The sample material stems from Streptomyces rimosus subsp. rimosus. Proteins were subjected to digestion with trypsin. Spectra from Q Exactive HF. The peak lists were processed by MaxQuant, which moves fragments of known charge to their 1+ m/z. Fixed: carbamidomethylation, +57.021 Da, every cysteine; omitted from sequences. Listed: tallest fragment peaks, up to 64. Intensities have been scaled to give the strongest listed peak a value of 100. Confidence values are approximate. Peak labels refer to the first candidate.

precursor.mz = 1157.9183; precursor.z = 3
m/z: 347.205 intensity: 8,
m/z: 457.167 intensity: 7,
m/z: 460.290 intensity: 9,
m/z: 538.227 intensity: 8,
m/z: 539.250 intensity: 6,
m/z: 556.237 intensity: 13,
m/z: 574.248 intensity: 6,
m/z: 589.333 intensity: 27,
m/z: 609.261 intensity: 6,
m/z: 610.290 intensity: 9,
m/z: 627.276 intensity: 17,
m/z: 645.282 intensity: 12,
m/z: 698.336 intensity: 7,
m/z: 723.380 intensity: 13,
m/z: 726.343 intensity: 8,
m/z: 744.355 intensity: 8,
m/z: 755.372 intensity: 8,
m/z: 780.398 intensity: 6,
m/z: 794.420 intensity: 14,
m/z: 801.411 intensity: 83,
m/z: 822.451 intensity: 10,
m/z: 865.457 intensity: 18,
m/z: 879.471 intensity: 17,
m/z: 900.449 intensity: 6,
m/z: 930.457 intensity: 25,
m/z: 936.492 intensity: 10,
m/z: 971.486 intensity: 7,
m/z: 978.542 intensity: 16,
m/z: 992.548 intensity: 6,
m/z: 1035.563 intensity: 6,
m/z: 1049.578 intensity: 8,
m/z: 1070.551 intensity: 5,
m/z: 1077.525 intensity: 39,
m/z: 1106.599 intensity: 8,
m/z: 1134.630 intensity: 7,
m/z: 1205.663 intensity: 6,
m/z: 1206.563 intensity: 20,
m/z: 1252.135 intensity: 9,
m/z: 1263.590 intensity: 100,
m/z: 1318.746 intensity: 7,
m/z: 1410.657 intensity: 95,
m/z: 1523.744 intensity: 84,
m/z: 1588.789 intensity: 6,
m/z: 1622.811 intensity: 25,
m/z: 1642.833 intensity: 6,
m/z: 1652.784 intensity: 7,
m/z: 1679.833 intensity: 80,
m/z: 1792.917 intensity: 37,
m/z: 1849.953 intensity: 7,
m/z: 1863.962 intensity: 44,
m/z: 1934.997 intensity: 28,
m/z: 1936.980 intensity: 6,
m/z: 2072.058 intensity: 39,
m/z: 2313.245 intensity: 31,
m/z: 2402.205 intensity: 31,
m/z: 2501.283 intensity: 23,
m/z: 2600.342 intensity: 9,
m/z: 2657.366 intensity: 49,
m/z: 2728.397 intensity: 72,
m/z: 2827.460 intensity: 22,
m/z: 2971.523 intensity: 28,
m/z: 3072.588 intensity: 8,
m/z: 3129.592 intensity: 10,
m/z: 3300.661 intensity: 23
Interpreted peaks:
ion	m/z
y3	347.21
y4	460.29
y5	589.33
y7	801.41
y8	930.46
y9	1077.53
y10	1206.56
y11	1263.59
y12	1410.66
y13	1523.74
y14	1622.81
y17	1863.96
y18	1935.00
y19	2072.06
y23	2402.21
y24	2501.28
y25	2600.34
y26	2657.37
y27	2728.40
y28	2827.46
y30	2971.52
y31	3072.59
y32	3129.59
b8	645.28
b9	744.36
b12	971.49
b13	1070.55
b20	1679.83
b21	1792.92
b22	1849.95
b8-H2O	627.28
b9-H2O	726.34
Call: AVN(deam)GGTGSVAGVVGSSVHAALGVLFGEFEPDEIATR
Confidence: 90%
Modified residues: deamidation on N3; Theoretical neutral mass: 3470.7318 Da; Mass error: +0.4 ppm; Share of listed intensity explained: 77%; Backbone bonds with an ion: 25 of 35; Source protein: Uncharacterized protein (SRIMR7_33180, A0ABY3ZA75); Position in protein: 129-164; Taxon: Streptomyces rimosus; Neutral mass: 3470.733 Da; Stretches of unproven order: A1-G4, G7-S8, G14-V17, P30-D31, A34-R36